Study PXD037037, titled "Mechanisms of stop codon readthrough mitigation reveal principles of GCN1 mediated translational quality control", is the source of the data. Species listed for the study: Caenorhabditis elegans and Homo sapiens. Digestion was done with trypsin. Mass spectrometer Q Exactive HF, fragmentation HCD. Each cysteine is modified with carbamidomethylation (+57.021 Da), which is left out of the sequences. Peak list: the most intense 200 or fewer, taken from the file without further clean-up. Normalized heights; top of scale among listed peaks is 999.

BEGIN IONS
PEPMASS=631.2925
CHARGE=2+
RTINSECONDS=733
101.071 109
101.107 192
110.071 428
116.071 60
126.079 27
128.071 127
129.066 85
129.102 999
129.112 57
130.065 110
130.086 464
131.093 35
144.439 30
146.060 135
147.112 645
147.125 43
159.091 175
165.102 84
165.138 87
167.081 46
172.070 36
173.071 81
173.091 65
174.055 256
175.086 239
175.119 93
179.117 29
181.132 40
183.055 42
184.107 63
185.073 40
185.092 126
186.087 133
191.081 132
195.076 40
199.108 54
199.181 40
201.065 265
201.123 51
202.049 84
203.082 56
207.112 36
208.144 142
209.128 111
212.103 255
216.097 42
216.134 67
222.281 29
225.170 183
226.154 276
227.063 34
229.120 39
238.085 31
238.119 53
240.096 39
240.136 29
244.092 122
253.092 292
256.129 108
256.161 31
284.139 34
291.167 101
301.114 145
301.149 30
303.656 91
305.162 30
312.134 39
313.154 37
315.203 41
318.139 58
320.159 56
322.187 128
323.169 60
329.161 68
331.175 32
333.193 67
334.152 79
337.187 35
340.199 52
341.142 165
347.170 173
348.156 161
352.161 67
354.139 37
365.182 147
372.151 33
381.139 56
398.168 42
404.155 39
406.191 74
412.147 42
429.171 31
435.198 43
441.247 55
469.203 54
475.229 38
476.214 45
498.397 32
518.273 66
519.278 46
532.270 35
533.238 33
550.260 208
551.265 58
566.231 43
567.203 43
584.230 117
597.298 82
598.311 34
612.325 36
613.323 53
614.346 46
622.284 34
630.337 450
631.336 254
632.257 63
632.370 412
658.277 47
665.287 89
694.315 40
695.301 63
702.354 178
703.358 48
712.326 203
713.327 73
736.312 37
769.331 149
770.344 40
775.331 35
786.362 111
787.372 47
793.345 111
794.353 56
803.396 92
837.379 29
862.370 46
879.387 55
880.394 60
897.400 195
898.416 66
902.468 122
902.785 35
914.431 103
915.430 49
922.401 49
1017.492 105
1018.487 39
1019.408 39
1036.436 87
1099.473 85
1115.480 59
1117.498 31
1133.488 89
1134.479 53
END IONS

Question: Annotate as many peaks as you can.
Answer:
101.071	Imm-Q
101.107	a1
129.102	y1-H2O
130.086	y1-NH3
147.112	y1
159.091	Imm-W
208.144	b2-H2O
209.128	b2-NH3
226.154	b2
244.092	int GAD
301.114	int NEG
322.187	b3-H2O
323.169	b3-NH3
340.199	b3
341.142	int PNE
347.170	y2-H2O
348.156	y2-NH3
365.182	y2
372.151	int NEGA
398.168	int PNEG
404.155	int GQW(+31.99)
469.203	int PNEGA
475.229	y3-H2O
476.214	y3-NH3
533.238	y4-NH3
550.260	y4
551.265	y4 M+1
584.230	int PNEGAD
597.298	b6
622.284	precursor-H2O++
665.287	y5
694.315	b7-H2O
695.301	b7-NH3
712.326	b7
713.327	b7 M+1
775.331	y7-H2O
793.345	y7
794.353	y7 M+1
879.387	b9-H2O
880.394	b9-H2O M+1
897.400	b9
922.401	y8
1019.408	y9-NH3
1036.436	y9
1115.480	b10
1133.488	y10

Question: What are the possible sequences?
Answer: KPNEGADGQW(+31.99)K (probable, 90%)

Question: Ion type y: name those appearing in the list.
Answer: y1, y2, y4, y5, y7, y8, y9 and y10.

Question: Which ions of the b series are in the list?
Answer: b2, b3, b6, b7, b9 and b10.